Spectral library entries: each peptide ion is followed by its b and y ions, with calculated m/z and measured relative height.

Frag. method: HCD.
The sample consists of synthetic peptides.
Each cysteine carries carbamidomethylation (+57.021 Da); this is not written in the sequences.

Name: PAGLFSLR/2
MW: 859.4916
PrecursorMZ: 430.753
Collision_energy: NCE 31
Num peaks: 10
169.0972 260 b2
175.1190 170 y1
226.1186 220 b3
288.2030 30 y2
339.2027 30 b4
375.2350 90 y3
522.3035 340 y4
635.3875 90 y5
692.4090 889 y6
763.4461 999 y7

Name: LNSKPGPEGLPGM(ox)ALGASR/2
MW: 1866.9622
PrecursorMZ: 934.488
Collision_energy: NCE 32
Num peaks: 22
175.1190 44 y1
228.1343 309 b2
262.1510 29 y2
315.1663 250 b3
390.2096 88 y4
443.2613 88 b4
503.2936 29 y5
540.3140 59 b5
574.3307 29 y6
597.3355 15 b6
636.3243 59 y13 2+
713.3614 441 y15 2+
777.4089 118 y16 2+
820.9249 88 y17 2+
875.4404 441 y9
877.9464 29 y18 2+
880.4523 29 b9
993.5364 103 b10
1045.5459 132 y11
1271.6412 103 y13
1328.6627 88 y14
1425.7155 999 y15

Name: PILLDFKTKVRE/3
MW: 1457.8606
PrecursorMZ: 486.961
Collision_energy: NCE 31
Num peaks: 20
148.0604 80 y1
211.1441 230 b2
304.1616 20 y2
316.6899 40 y5 2+
324.2282 70 b3
380.7374 50 y6 2+
403.2299 50 y3
437.3122 20 b4
454.2716 440 y7 2+
511.7851 120 y8 2+
531.3250 70 y4
552.3392 90 b5
568.3271 250 y9 2+
624.8691 999 y10 2+
632.3726 270 y5
681.4112 360 y11 2+
760.4676 50 y6
907.5359 30 y7
1022.5629 50 y8
1135.6470 20 y9

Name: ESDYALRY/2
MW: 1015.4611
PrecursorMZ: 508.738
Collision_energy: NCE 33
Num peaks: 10
182.0812 519 y1
217.0819 50 b2
332.1089 30 b3
338.1823 230 y2
343.1870 30 y5 2+
451.2664 539 y3
522.3035 999 y4
685.3668 440 y5
800.3937 340 y6
887.4258 130 y7

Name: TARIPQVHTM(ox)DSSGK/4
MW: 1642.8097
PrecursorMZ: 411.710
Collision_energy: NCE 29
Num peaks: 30
147.1128 170 y1
165.1002 40 b3 2+
173.0921 60 b2
204.1343 160 y2
221.6423 20 b4 2+
270.1686 50 b5 2+
291.1663 170 y3
329.1932 270 b3
334.1979 30 b6 2+
335.5261 20 b9 3+
371.1578 30 y7 2+
378.1983 190 y4
384.5378 10 b10 3+
401.5205 80 y11 3+
422.8802 20 b11 3+
439.6873 150 y8 2+
442.2773 250 b4
452.2616 70 b8 2+
491.2489 310 y13 3+
493.2253 90 y5
502.7854 50 b9 2+
514.9280 999 y14 3+
553.2507 60 y10 2+
601.7772 170 y11 2+
633.8166 80 b11 2+
640.2607 60 y6
667.3886 30 b6
741.3083 120 y7
766.4570 50 b7
878.3672 60 y8